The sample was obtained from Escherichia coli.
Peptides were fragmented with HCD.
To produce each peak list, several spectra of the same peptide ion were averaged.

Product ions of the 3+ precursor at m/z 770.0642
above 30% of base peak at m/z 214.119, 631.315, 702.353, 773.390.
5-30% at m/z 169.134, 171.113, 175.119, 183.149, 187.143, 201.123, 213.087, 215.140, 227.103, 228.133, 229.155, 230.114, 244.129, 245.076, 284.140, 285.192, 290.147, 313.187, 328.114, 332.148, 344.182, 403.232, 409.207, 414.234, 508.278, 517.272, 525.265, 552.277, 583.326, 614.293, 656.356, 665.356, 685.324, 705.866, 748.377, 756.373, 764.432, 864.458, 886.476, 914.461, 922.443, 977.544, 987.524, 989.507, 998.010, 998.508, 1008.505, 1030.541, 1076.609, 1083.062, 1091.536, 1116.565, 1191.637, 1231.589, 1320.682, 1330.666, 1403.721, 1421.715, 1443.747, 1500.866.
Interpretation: VAVTE[+43.9898]LAHIVDETLAANNLDR [99%]
Formula: C98H162N28O36
Calculated mass: 2307.1707 Da
Share of listed intensity explained: 45%
Backbone bonds with an ion: 14 of 20
Protein match: Beta-ketoacyl-[acyl-carrier-protein] synthase III (fabH, P0A6R0)
Position in protein: 215-235
Species: Escherichia coli
Order not shown by the fragments: V1-A2, V3-H8
Peak labels:
171.113,b(2)+
175.119,y(1)+
187.143,internal-TL-CO
201.123,internal-VT
215.140,internal-TL
228.133,internal-NL
245.076,internal-DE
290.147,y(2)+
344.182,internal-ETL
403.232,y(3)+
517.272,y(4)+
614.293,y(5)-NH3+
631.315,y(5)+
685.324,y(6)-NH3+
702.353,y(6)+
773.390,y(7)+
886.476,y(8)+
987.524,y(9)+
1116.565,y(10)+
1231.589,y(11)+
1330.666,y(12)+
1443.747,y(13)+